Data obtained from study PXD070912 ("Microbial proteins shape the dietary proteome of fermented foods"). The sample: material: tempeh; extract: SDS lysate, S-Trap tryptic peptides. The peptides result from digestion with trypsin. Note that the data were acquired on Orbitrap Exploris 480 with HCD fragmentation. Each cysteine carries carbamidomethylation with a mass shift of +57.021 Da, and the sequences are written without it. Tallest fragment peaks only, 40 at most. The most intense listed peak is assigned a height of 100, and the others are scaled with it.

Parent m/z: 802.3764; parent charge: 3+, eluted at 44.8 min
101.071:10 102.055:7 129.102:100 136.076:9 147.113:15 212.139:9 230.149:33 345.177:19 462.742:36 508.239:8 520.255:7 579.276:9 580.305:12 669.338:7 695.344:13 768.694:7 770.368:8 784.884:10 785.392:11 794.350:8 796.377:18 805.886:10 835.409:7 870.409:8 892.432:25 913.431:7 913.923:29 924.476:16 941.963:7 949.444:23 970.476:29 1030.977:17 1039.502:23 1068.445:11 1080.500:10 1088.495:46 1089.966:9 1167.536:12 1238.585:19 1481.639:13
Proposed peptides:
* TKDYASEASDVAQN[Deamidated]TKDYAAQK - 0.99
Modified residues: deamidation on N14
Monoisotopic mass: 2404.1030 Da
Share of listed intensity explained: 75%
Backbone bonds with an ion: 13 of 21
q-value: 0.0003
Neutral mass: 2404.107 Da
Order not shown by the fragments: S9-D10, V11-Q13, T15-D17, Y18-Q21
Fragment ions: 147.113 y1 | 580.305 y5 | 924.476 y8 | 462.742 y8++ | 1039.502 y9 | 520.255 y9++ | 669.338 y12++ | 770.368 y14++ | 805.886 y15++ | 870.409 y16++ | 913.923 y17++ | 949.444 y18++ | 1030.977 y19++ | 1088.495 y20++ | 768.694 y21+++ | 230.149 b2 | 345.177 b3 | 508.239 b4 | 579.276 b5 | 1068.445 b10 | 1481.639 b14 | 129.102 y1-H2O | 212.139 b2-H2O | 796.377 precursor-H2O+++ | 101.071 imm. Q | 102.055 imm. E | 136.076 imm. Y